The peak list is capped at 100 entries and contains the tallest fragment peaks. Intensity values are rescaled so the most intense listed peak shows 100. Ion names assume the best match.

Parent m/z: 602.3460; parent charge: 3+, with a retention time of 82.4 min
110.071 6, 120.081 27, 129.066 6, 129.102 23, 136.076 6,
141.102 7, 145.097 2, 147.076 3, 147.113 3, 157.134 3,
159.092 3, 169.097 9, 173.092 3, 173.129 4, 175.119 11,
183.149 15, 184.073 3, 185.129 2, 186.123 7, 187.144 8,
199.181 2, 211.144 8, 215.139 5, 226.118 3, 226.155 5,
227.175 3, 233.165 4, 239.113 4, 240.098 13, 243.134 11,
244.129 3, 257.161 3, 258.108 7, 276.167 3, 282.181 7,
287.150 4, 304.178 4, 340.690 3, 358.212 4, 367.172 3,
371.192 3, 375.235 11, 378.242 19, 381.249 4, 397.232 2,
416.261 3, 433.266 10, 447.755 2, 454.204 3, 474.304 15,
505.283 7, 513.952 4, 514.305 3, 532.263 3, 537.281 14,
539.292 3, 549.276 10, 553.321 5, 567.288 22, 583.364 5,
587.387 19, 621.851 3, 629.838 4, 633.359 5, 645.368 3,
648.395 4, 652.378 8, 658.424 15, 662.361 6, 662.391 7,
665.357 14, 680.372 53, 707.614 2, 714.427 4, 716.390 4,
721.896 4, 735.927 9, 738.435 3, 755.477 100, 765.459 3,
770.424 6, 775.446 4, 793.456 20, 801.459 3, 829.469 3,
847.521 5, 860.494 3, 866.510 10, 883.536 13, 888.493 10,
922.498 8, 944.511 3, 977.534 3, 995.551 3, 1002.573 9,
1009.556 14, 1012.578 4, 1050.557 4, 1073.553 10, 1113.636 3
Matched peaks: 175.119 is y1; 276.167 is y2; 375.235 is y3; 474.304 is y4; 587.387 is y5; 658.424 is y6; 755.477 is y7; 378.242 is y7 2+; 883.536 is y8; 1012.578 is y9; 239.113 is b2; 367.172 is b4; 454.204 is b5; 567.288 is b6; 680.372 is b7; 340.690 is b7 2+; 793.456 is b8; 397.232 is b8 2+; 922.498 is b9; 1050.557 is b10; 358.212 is y3-NH3; 866.510 is y8-NH3; 433.266 is y8-H2O 2+; 995.551 is y9-NH3; 549.276 is b6-H2O; 662.361 is b7-H2O; 775.446 is b8-H2O; 539.292 is a6; 652.378 is a7; 765.459 is a8; 129.066 is internal GA; 141.102 is internal PA-CO; 157.134 is internal AL-CO; 169.097 is internal PA; 185.129 is internal AL; 199.181 is internal LL-CO; 215.139 is internal LE-CO; 226.118 is internal QP; 227.175 is internal LL; 240.098 is internal EQ-H2O; 243.134 is internal LE; 258.108 is internal EQ; 282.181 is internal PAL; 371.192 is internal LEQ; 381.249 is internal PALV; 110.071 is imm. H
Putative peptide: THGASLLLEQPALVVTR (99%)
Mods: none; Chemical formula: C80H137N23O24; Theoretical neutral mass: 1804.0207 Da; Share of listed intensity explained: 60%; Backbone bonds with an ion: 14 of 16; Protein match: Phospholipid scramblase (A0A0F7ST49); Location: 112-128; Protein's organism: Phaffia rhodozyma; Order not shown by the fragments: T1-H2, G3-A4
Apparently also in the isolation window: FRPLSLSSPKPLFPIAGKPM[+15.9949]IYHQIR/5 at m/z 602.74, with 304.178 is b2; 416.261 is y3; 553.321 is y4; 714.427 is b6; 801.459 is b7; 829.469 is y6; 888.493 is b8; 1073.553 is y8; 1113.636 is b10

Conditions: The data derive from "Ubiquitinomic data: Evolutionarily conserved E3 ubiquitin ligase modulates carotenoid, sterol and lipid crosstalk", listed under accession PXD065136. Sample: Phaffia rhodozyma. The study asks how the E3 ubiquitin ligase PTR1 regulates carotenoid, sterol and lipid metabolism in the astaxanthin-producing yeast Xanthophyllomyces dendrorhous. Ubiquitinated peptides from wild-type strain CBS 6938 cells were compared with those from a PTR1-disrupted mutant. Recorded for this sample: strain: CBS 6938; genotype: wild type; material: cells; time: 12 h culture; extract: K-ε-GG ubiquitin remnant peptide enrichment. Protein digestion was performed with trypsin. The instrument in this experiment was Q Exactive HF-X; ions were fragmented by HCD.